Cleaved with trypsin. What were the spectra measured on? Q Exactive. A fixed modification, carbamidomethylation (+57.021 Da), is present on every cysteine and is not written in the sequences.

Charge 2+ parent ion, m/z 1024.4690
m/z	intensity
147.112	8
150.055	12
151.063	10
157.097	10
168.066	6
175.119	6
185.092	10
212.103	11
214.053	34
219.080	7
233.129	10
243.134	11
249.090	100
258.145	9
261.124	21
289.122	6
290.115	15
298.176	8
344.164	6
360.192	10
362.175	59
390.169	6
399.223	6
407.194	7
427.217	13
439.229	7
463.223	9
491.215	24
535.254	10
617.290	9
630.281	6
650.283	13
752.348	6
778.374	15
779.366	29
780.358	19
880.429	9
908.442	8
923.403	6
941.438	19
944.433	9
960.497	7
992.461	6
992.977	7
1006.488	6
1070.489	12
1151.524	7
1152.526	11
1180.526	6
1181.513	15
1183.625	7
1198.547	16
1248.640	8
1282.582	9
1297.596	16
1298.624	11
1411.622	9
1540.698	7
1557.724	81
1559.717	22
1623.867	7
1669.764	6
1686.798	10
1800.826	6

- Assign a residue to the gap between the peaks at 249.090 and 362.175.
  Measured gap 113.085 versus residue mass 113.084: a match to leucine or isoleucine (L/I).

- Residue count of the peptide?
  Peptide length = 16 residues.

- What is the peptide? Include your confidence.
  TM[Oxidation]LEPYVQEYKDQMEK [very high]

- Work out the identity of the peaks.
  147.11 = y1, 185.09 = b2-CH4SO, 233.13 = int PY-CO, 243.13 = int LE, 249.09 = b2, 258.15 = y2-H2O, 261.12 = int PY, 298.18 = b3-CH4SO, 344.16 = b3-H2O, 360.19 = int PYV, 362.18 = b3, 390.17 = y3-NH3, 407.19 = y3, 427.22 = b4-CH4SO, 463.22 = a4, 491.22 = b4, 535.25 = y4, 617.29 = int PYVQE, 650.28 = y5, 778.37 = y6, 779.37 = y12 2+, 780.36 = int PYVQEY, 941.44 = y7, 1070.49 = y8, 1180.53 = y9-H2O, 1181.51 = y9-NH3, 1198.55 = y9, 1297.60 = y10, 1540.70 = y12-NH3, 1557.72 = y12, 1669.76 = y13-NH3, 1686.80 = y13

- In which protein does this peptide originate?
  Apolipoprotein A-Ib (apoa1b, A0A0R4IKF0), residues 199 to 214.

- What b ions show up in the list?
  b2, b3 and b4.

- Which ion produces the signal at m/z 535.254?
  Assignment for m/z 535.254: y4, i.e. the last 4 residues (QMEK), charge 1+.